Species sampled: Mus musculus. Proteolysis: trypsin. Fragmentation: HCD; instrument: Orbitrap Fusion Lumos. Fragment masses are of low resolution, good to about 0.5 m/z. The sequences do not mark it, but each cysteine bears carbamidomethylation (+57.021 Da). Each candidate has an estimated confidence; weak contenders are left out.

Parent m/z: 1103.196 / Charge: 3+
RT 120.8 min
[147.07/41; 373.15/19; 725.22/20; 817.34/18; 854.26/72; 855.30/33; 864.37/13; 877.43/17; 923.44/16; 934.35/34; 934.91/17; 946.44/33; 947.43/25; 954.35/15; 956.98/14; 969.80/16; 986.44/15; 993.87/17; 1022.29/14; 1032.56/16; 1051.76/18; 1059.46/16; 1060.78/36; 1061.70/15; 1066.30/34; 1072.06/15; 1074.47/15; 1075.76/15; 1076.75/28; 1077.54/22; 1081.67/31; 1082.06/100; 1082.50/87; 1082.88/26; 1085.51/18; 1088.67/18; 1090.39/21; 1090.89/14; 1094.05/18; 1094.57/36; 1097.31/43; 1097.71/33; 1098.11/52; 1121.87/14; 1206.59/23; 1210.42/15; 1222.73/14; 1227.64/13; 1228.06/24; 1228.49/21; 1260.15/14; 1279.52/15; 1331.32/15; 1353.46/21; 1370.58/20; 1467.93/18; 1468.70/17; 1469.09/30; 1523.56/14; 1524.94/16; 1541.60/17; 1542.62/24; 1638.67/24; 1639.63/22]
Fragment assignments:
y1: 147.07
y3: 373.15
y9: 946.44
y11: 1206.59
y14: 1541.60
y21^2: 1121.87
y23^2: 1228.06
b6: 725.22
b7: 854.26
b12: 1353.46
b14: 1523.56
b15: 1638.67
b17^2: 934.35
b18^2: 969.80
b19^2: 1051.76
b22^2: 1210.42
b27^2: 1467.93
b28^2: 1524.94
b9 or y29^3: 1066.30
p-H2O^3: 1097.31
b7 13C: 855.30
y9 13C: 947.43
b15 13C: 1639.63
Match: (pyro)-QREEQAEPDGTEVADKTAYLM(ox)GLNSSDLLK
Posterior probability: 0.99
Elemental formula: C139H223N37O54S | Theoretical neutral mass: 3306.5562 Da | Share of listed intensity explained: 38% | Bond coverage: 15 of 29 | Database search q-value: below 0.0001 | Protein's organism: Mus musculus | Measured neutral mass: 3306.566 Da